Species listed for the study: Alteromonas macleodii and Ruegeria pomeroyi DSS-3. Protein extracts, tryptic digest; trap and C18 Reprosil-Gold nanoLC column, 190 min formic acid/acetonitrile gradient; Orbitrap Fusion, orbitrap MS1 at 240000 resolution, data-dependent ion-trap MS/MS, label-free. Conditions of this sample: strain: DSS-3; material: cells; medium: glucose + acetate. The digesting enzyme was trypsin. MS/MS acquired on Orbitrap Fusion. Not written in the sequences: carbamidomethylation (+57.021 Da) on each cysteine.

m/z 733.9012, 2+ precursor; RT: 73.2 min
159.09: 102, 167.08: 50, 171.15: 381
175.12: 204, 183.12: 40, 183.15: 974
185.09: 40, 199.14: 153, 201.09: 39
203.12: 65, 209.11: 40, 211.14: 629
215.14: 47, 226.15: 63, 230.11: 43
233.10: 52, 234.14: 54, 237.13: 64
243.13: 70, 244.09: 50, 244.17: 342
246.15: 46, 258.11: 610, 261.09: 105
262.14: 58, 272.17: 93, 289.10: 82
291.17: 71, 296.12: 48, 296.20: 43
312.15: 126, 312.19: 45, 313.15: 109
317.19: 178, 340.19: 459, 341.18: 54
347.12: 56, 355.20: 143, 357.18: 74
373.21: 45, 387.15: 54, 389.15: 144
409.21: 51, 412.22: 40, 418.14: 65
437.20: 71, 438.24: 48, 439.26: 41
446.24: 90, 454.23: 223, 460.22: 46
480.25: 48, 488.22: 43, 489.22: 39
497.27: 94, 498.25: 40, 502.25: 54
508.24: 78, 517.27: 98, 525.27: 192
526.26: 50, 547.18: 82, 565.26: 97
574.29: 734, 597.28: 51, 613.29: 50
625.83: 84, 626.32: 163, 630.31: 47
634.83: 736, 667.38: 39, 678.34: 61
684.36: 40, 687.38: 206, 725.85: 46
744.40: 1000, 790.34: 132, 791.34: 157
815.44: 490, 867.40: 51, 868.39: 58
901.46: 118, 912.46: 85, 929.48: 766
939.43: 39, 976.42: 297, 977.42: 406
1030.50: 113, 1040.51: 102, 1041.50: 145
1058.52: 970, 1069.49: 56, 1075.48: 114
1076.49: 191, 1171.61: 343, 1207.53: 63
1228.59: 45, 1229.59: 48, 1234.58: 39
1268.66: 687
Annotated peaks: 175.12 = y1 +R, 246.15 = y2 +A, 317.19 = y3 +A, 446.24 = y4 +E, 517.27 = y5 +A, 574.29 = y6 +G, 687.38 = y7 +L, 744.40 = y8 +G, 815.44 = y9 +A, 929.48 = y10 +N, 1058.52 = y11 +E, 1171.61 = y12 +L, 1268.66 = y13 +P, 634.83 = y13²⁺, 684.36 = y14²⁺ +V, 199.14 = b2 +VV, 296.20 = b3 +P, 1040.51 = y11-H2O, 1041.50 = y11-NH3, 625.83 = y13-H2O²⁺, 626.32 = y13-NH3²⁺, 171.15 = a2, 183.15 = internal PL-CO, 201.09 = internal AE, 211.14 = internal PL, 215.14 = internal LE-CO, 243.13 = internal LE, 244.09 = internal EN, 340.19 = internal PLE, 357.18 = internal LEN, 439.26 = internal VPLE, 454.23 = internal PLEN, 525.27 = internal PLENA
First choice: VVPLENAGLGAEAAR, 99%
PTMs: none; Calculated monoisotopic mass: 1465.7889 Da; Bond coverage: 14 of 14; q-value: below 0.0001
Probable second peptide in the scan: GAEMVWCQEEPK/2 at m/z 732.31, with 244.17 = y2, 258.11 = b3, 373.21 = y3, 389.15 = b4, 488.22 = b5, 502.25 = y4, 630.31 = y5, 790.34 = y6, 976.42 = y7, 1075.48 = y8